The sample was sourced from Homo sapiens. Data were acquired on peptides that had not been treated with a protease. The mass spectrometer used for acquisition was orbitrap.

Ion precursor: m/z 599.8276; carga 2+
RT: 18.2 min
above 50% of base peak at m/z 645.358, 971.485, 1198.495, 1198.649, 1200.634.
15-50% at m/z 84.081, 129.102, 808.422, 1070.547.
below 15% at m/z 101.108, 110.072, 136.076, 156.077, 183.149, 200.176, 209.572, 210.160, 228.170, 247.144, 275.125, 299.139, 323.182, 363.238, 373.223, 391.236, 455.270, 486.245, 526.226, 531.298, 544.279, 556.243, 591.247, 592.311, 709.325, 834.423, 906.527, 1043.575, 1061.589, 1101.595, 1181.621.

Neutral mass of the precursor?
It comes to 1197.641 Da, via (m/z − 1.00728) × 2.

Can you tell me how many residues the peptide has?
9 residues long.

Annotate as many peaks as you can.
156.077 y(1) +H, 645.358 y(5), 323.182 y(5)^2+, 808.422 y(6) +Y, 971.485 y(7) +Y, 486.245 y(7)^2+, 1070.547 y(8) +V, 228.170 b(2) +KV, 391.236 b(3) +Y, 906.527 b(7), 1043.575 b(8) +H, 275.125 y(2)-18, 210.160 b(2)-18, 373.223 b(3)-18, 101.108 a(1), 200.176 a(2), 363.238 a(3), 1198.649 prec, 84.081 immonium K-17, 110.072 immonium H, 136.076 immonium Y

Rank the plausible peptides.
KVYYPVRHH (high, 99%)

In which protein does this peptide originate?
Transformation/transcription domain-associated protein (TRRAP, Q9Y4A5), residues 1972 to 1980.

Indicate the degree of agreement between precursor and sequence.
The m/z calculates to 599.8276, so the error is -0.1 ppm.